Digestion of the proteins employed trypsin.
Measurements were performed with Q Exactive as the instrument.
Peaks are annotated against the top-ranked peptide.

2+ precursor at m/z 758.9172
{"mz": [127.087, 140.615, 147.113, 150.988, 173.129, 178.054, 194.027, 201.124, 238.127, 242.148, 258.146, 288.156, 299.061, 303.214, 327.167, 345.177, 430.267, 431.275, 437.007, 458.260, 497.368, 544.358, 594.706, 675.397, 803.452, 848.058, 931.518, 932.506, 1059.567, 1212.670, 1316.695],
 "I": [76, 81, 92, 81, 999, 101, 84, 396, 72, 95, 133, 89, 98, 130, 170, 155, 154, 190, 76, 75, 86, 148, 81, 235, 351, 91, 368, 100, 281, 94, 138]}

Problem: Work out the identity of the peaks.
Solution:
147.113: y1
173.129: a2
201.124: b2
242.148: internal-LQ
258.146: internal-LSG
288.156: b3
303.214: y2
327.167: b4-H2O
345.177: b4
430.267: a5
431.275: y3
458.260: b5
544.358: y4
675.397: y5
803.452: y6
931.518: y7
1059.567: y8
1212.670: y10-NH3
1316.695: y11

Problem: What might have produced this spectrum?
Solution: SLSGLQQQMLQRK, high

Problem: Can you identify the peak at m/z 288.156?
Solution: What appears at m/z 288.156 is b3, namely the first 3 residues (SLS), charge 1+.